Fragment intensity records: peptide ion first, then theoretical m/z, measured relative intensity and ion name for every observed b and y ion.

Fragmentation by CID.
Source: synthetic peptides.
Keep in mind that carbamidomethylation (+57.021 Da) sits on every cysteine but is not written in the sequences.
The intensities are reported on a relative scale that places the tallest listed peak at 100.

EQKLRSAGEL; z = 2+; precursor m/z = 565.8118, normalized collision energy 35
437.261 50 y8++
500.265 100 b9++
501.291 100 y9++
632.336 50 y6+
745.420 75 y7+
873.515 75 y8+

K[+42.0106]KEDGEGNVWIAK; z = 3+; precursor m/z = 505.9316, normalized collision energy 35
147.113 3 y1+
166.121 1 y3++
218.150 20 y2+
272.142 4 b4++
299.208 4 b2+
300.653 3 b5++
308.694 8 y5++
331.234 20 y3+
365.716 48 y6++
393.685 13 b7++
394.227 20 y7++
428.250 5 b3+
450.707 34 b8++
458.748 4 y8++
487.259 21 y9++
500.241 77 b9++
517.313 100 y4+
543.277 7 b4+
544.772 2 y10++
593.280 11 b10++
600.299 12 b5+
609.293 1 y11++
616.382 41 y5+
649.822 20 b11++
673.341 1 y12++
685.341 15 b12++
729.341 29 b6+
730.425 26 y6+
786.363 8 b7+
787.446 36 y7+
900.406 9 b8+
999.474 2 b9+

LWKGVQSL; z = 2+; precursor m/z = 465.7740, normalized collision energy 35
132.102 1 y1+
219.134 34 y2+
243.147 4 b4++
300.171 72 b2+
316.192 1 y6++
347.193 16 y3+
356.711 2 b6++
400.227 28 b7++
409.232 21 y7++
428.266 8 b3+
446.261 1 y4+
485.287 6 b4+
503.282 8 y5+
584.355 28 b5+
631.377 100 y6+
712.414 50 b6+
799.446 22 b7+
817.457 19 y7+

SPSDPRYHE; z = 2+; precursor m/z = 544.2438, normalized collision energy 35
185.092 4 b2+
272.124 7 b3+
285.119 3 y2+
351.172 25 y5++
387.151 51 b4+
448.183 6 y3+
452.201 17 y7++
470.717 38 b8++
500.728 29 y8++
604.284 1 y4+
640.305 3 b6+
701.337 100 y5+
803.368 5 b7+
816.363 4 y6+
903.396 9 y7+
940.427 2 b8+

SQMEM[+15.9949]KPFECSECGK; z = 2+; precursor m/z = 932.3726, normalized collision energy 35
347.138 3 b3+
364.165 7 y3+
476.181 5 b4+
493.208 1 y4+
562.741 2 b9++
580.240 5 y5+
621.268 2 y10++
623.216 12 b5+
642.757 1 b10++
686.273 3 b11++
694.786 8 y11++
740.270 20 y6+
750.794 6 b12++
751.311 7 b6+
759.307 4 y12++
824.827 24 y13++
830.809 4 b13++
848.364 2 b7+
859.320 4 b14++
869.313 16 y7+
888.857 14 y14++
995.432 3 b8+
1016.381 3 y8+
1113.434 100 y9+
1124.475 9 b9+
1241.529 17 y10+
1284.506 3 b10+
1371.538 2 b11+
1388.564 11 y11+
1500.580 11 b12+
1517.607 2 y12+
1648.647 2 y13+
1660.611 3 b13+

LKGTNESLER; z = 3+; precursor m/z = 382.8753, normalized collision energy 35
175.119 13 y1+
200.631 3 b4++
209.126 12 y3++
242.186 9 b2+
252.642 21 y4++
257.653 6 b5++
299.208 3 b3+
304.162 44 y2+
317.164 3 y5++
322.174 48 b6++
365.690 43 b7++
374.185 16 y6++
400.255 12 b4+
417.246 100 y3+
422.232 8 b8++
453.220 13 y8++
486.753 6 b9++
504.278 59 y4+
514.298 7 b5+
517.267 12 y9++
633.320 3 y5+
643.341 12 b6+
730.373 6 b7+